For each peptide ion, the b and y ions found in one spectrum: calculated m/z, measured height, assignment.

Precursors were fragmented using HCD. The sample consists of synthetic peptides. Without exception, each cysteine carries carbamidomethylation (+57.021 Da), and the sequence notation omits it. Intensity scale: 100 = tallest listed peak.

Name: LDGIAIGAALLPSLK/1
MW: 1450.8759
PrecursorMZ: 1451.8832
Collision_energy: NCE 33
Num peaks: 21
147.113 3 y1
260.197 8 y2
286.140 15 b3
347.229 6 y3
399.224 8 b4
444.282 100 y4
470.261 36 b5
557.366 34 y5
583.345 19 b6
640.366 7 b7
670.450 11 y6
711.404 28 b8
741.487 14 y7
782.441 65 b9
812.524 8 y8
869.545 19 y9
895.525 26 b10
982.630 6 y10
1008.609 7 b11
1053.667 5 y11
1223.772 7 y13

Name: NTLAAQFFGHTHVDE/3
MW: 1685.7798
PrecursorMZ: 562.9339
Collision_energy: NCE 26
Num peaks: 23
148.060 14 y1
216.098 44 b2
263.087 18 y2
329.182 13 b3
362.156 4 y3
397.675 2 y7(2+)
400.219 6 b4
471.209 6 y8(2+)
544.270 10 b10(2+)
544.743 10 y9(2+)
600.262 27 y5
608.773 13 y10(2+)
644.291 49 y11(2+)
663.323 9 b12(2+)
679.810 100 y12(2+)
736.352 77 y13(2+)
770.371 7 b14(2+)
786.876 8 y14(2+)
794.343 25 y7
941.411 22 y8
1088.480 22 y9
1216.538 2 y10
1287.575 2 y11

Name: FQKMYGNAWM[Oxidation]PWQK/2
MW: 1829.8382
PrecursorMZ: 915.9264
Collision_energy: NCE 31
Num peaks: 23
147.113 7 y1
275.171 18 y2
276.134 62 b2
404.229 13 b3
461.251 10 y3
535.270 45 b4
558.303 100 y4
637.278 1 b10(2+)
698.333 14 b5
705.339 17 y5
755.354 3 b6
778.363 22 y12(2+)
869.397 4 b7
891.418 12 y6
940.435 5 b8
962.455 7 y7
1076.498 6 y8
1126.514 3 b9
1133.520 23 y9
1273.549 8 b10
1296.583 27 y10
1427.624 16 y11
1555.719 7 y12

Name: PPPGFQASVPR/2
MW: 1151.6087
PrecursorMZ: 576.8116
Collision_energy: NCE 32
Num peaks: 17
175.119 2 y1
195.113 5 b2
272.172 3 y2
349.187 1 b4
371.240 1 y3
402.722 1 y7(2+)
458.272 3 y4
479.759 26 y9(2+)
496.255 1 b5
528.285 100 y10(2+)
529.309 5 y5
657.368 4 y6
804.436 3 y7
861.458 8 y8
881.452 1 b9
958.510 39 y9
1055.563 8 y10

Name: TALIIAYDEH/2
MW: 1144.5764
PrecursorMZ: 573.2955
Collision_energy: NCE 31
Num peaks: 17
156.077 34 y1
173.092 71 b2
285.119 22 y2
286.176 100 b3
374.169 4 y6(2+)
399.260 26 b4
400.146 21 y3
430.711 1 y7(2+)
487.253 1 y8(2+)
512.344 3 b5
563.210 29 y4
583.381 1 b6
634.247 57 y5
747.331 83 y6
860.415 32 y7
973.499 13 y8
1044.536 1 y9